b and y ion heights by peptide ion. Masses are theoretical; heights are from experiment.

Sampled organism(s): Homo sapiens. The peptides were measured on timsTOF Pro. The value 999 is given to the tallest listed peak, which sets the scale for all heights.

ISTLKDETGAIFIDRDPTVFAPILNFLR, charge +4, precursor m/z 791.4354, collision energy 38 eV
435.271 770 "y3"
436.771 999 "y7²⁺"
545.824 578 "y9²⁺"
549.314 337 "y4"
565.309 945 "b11²⁺"
638.843 500 "b12²⁺"
662.398 523 "y5"
775.482 373 "y6"
787.420 349 "b7"
829.972 433 "y14²⁺"
872.535 554 "y7"
888.467 223 "b8"
943.572 271 "y8"
945.489 445 "b9"
987.513 656 "b18²⁺"
1016.526 782 "b10"
1017.562 662 "y17²⁺"
1037.047 445 "b19²⁺"
1090.641 337 "y9"
1110.581 530 "b20²⁺"
1146.099 626 "b21²⁺"
1189.709 566 "y10"
1276.678 451 "b12"

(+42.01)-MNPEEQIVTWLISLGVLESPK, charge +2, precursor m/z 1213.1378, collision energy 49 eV
643.239 999 "b5"
672.393 343 "y6"
771.298 313 "b6"
842.498 91 "y8"
929.530 91 "y9"
983.450 545 "b8"

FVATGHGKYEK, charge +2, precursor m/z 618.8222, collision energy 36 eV
247.144 773 "b2"
318.181 813 "b3"
419.229 893 "b4"
439.219 999 "y3"
567.314 719 "y4"
624.335 919 "y5"
761.394 693 "y6"
818.416 586 "y7"
919.463 573 "y8"
961.489 746 "b9"
990.500 639 "y9"
1090.532 320 "b10"

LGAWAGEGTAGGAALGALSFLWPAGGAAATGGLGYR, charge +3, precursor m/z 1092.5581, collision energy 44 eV
609.815 999 "y14²⁺"
622.331 352 "y6"
702.855 803 "y15²⁺"
723.378 206 "y7"
759.397 382 "y16²⁺"
794.416 979 "y8"
843.400 686 "b9"
936.490 392 "y10"
971.458 813 "b11"
1050.533 646 "y12"
1099.517 646 "b13"
1121.570 519 "y13"
1170.554 715 "b14"
1218.623 882 "y14"
1517.762 676 "y33²⁺"
1524.781 127 "b18"

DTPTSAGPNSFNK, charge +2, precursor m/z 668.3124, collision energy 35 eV
495.256 829 "y4"
573.251 669 "b6"
609.299 949 "y5"
630.273 450 "b7"
706.352 450 "y6"
763.373 999 "y7"
834.410 420 "y8"
921.442 470 "y9"
1022.490 330 "y10"
1119.543 649 "y11"

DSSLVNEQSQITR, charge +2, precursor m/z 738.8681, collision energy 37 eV
276.167 500 "y2"
502.251 624 "b5"
517.309 554 "y4"
604.341 999 "y5"
732.400 437 "y6"
745.336 265 "b7"
861.442 375 "y7"
975.485 460 "y8"
1074.554 367 "y9"
1187.638 398 "y10"

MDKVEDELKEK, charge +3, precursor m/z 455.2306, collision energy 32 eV
276.155 999 "y2"
375.170 622 "b3"
404.250 816 "y3"
474.238 622 "b4"
517.334 612 "y4"
559.309 897 "y9²⁺"
603.281 846 "b5"
646.377 714 "y5"
718.308 907 "b6"
761.404 520 "y6"
890.447 438 "y7"
989.515 856 "y8"

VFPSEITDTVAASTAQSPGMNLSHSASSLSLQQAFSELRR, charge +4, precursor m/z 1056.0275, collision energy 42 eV
503.775 682 "y8²⁺"
560.271 445 "b5"
673.356 999 "b6"
878.484 781 "y7"
890.471 920 "y16²⁺"
959.000 910 "y17²⁺"
1231.620 643 "b12"
1258.637 574 "y23²⁺"
1302.153 633 "y24²⁺"